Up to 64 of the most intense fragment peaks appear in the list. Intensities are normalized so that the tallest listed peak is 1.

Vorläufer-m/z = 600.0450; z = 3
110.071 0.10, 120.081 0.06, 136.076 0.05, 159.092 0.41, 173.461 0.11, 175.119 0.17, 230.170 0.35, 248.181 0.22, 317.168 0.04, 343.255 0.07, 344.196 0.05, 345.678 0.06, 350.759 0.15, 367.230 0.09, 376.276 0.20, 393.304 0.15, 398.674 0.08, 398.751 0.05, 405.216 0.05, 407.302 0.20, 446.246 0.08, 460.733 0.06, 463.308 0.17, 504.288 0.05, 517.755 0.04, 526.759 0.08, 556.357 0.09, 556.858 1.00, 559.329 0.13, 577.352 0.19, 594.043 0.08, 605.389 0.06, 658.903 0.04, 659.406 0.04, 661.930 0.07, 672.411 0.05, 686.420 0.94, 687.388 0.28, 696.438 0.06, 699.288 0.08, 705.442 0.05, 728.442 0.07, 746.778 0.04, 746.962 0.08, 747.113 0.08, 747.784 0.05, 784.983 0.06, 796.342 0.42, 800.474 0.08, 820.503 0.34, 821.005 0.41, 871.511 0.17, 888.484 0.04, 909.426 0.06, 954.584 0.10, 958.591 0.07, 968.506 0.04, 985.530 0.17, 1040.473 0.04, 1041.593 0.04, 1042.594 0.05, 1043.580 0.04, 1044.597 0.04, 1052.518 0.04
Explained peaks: 175.119: y1 | 686.420: y6 | 888.484: y8 | 985.530: y9 | 728.442: y11++ | 343.255: b1 | 350.759: b2++ | 407.302: b3++ | 556.858: b6++ | 605.389: b7++ | 661.930: b8++ | 705.442: b9++ | 968.506: y9-NH3 | 696.438: b9-H2O++ | 746.962: b10-H2O++ | 594.043: precursor-H2O+++ | 230.170: whole tag
Possible sequences:
- (+229.16)-IK(+229.16)LPSDPISTLR: near certain
Modified residues: a TMT 6/10/11-plex tag on the N-terminus and a TMT 6/10/11-plex tag on K2; Elemental formula: C76[13C]8H146N18[15N]2O22; Monoisotopic mass: 1797.1130 Da; Mass error: +0.1 ppm; Explained intensity: 41%; From protein: Sucrase-isomaltase, intestinal (SI, P14410); Location: 1008-1019; Protein's organism: Homo sapiens

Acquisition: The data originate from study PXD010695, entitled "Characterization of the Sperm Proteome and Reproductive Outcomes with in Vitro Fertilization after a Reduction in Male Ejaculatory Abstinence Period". Derived from Homo sapiens. Sample details: material: sperm from semen; clinical group: normal. The digesting enzyme was trypsin. For these measurements the instrument was Orbitrap Fusion and fragmentation was done by HCD.